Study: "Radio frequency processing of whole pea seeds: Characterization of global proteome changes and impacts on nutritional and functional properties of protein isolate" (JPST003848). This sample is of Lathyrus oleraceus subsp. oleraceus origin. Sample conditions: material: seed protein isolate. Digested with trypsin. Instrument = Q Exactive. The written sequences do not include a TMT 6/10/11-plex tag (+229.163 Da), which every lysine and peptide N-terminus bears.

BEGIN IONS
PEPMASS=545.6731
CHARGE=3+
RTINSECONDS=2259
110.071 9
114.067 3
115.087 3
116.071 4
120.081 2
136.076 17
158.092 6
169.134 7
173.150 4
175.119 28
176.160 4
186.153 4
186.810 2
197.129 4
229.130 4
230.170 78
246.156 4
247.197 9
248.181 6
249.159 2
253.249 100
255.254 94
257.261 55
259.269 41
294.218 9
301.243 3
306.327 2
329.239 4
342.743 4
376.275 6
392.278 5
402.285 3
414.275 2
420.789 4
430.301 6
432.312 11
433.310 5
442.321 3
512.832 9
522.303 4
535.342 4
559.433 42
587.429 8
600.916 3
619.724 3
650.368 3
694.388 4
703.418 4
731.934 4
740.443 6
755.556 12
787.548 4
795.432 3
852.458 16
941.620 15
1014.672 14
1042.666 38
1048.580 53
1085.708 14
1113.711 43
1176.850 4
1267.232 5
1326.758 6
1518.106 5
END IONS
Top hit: KPVGTTAYLAR, probability 0.99
Monoisotopic mass: 1633.9921 Da
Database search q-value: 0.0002
Precursor neutral mass: 1633.997 Da
Order not shown by the fragments: Y8-L9
Ion assignments:
230.170 → whole tag
1048.580 → y_10
1113.711 → b_7
559.433 → a_1
1042.666 → b_6
175.119 → y_1
136.076 → imm(Y)
852.458 → y_8
941.620 → b_5
1014.672 → a_6
1085.708 → a_7
755.556 → a_3
512.832 → b_6-H2O^2
294.218 → b_1^2
587.429 → b_1
158.092 → y_1-NH3
392.278 → b_3^2
246.156 → y_2
694.388 → y_6
522.303 → y_4
342.743 → b_2^2
229.130 → y_2-NH3
420.789 → b_4^2
795.432 → y_7